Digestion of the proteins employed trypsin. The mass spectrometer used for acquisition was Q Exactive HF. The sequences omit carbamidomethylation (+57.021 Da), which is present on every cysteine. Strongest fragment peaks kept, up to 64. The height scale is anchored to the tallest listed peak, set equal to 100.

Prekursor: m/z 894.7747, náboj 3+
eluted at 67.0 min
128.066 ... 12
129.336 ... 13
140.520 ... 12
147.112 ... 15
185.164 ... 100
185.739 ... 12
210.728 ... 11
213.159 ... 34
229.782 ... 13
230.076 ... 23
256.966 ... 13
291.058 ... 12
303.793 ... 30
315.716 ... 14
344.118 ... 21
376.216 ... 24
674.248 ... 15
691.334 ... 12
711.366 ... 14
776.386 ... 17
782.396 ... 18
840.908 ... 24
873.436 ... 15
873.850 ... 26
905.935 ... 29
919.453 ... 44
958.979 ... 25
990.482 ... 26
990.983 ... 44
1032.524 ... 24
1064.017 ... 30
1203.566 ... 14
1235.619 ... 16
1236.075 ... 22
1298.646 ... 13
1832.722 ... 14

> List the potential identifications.
VINDNFGIEEGLM(ox)TTIHAYTATQK
ID confidence: confident
Runners-up: none found

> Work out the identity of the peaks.
147.11: y1 +K, 376.22: y3 +TQ, 711.37: y6 +YTA, 782.40: y7 +A, 919.45: y8 +H, 1032.52: y9 +I, 691.33: y12^2 +M(ox)TT, 776.39: y14^2 +GL, 840.91: y15^2 +E, 990.48: y18^2 +GIE, 1064.02: y19^2 +F, 213.16: b2 +VI, 873.44: b8, 185.16: a2, 230.08: int(ND), 344.12: int(NDN), 990.98: y18^2+i

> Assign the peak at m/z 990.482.
The peak at m/z 990.482 comes from y18^2, that is, the last 18 residues (GIEEGLMTTIHAYTATQK), charge 2+.

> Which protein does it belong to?
Glyceraldehyde-3-phosphate dehydrogenase (LOC116300146, A0A6P8I9T7, Actinia tenebrosa), residues 162 to 185.